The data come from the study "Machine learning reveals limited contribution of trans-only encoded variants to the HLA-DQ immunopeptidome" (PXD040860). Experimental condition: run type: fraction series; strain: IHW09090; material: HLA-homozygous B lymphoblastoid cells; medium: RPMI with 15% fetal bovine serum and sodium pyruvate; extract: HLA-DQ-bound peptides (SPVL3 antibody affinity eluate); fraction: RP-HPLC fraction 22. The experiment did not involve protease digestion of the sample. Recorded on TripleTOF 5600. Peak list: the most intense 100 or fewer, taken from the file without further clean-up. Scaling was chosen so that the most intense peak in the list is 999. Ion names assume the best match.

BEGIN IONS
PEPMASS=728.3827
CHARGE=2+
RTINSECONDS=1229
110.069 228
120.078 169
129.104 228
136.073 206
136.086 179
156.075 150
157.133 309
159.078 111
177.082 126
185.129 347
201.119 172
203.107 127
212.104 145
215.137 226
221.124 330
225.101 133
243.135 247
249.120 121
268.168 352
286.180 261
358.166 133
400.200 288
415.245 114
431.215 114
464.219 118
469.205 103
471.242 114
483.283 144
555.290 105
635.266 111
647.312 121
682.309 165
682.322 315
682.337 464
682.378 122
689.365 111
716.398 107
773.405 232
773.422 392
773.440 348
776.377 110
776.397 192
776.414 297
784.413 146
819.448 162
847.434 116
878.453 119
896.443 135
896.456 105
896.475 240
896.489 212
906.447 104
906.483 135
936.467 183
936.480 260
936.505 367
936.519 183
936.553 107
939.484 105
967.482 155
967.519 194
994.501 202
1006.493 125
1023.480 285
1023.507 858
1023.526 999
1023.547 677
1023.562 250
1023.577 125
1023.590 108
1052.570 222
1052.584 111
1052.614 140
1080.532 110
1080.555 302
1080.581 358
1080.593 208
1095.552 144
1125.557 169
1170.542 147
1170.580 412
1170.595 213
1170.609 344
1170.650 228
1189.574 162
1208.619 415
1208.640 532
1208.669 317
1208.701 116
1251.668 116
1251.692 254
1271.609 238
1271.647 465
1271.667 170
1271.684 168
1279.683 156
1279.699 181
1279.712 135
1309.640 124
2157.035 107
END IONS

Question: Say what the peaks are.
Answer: imm. F at 120.078, imm. Y at 136.073, a2 at 157.133, y2-H2O at 159.078, b2 at 185.129, b3-H2O at 268.168, b3 at 286.180, y4-H2O at 358.166, y7 at 716.398, y8 at 773.422, b8-H2O at 878.453, b8 at 896.456, y9 at 936.480, b9 at 967.482, y10-NH3 at 1006.493, y10 at 1023.526, a10 at 1052.584, b10 at 1080.581, y11 at 1170.595, b11 at 1208.640, y12 at 1271.647, b12 at 1279.683

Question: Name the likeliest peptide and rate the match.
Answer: ALTFSYGRALQASA
ID confidence: 0.99

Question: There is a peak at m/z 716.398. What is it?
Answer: m/z 716.398 is y7: the last 7 residues (RALQASA), charge 1+.

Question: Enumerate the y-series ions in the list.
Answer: y7, y8, y9, y10, y11 and y12.

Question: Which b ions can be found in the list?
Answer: b2, b3, b8, b9, b10, b11 and b12.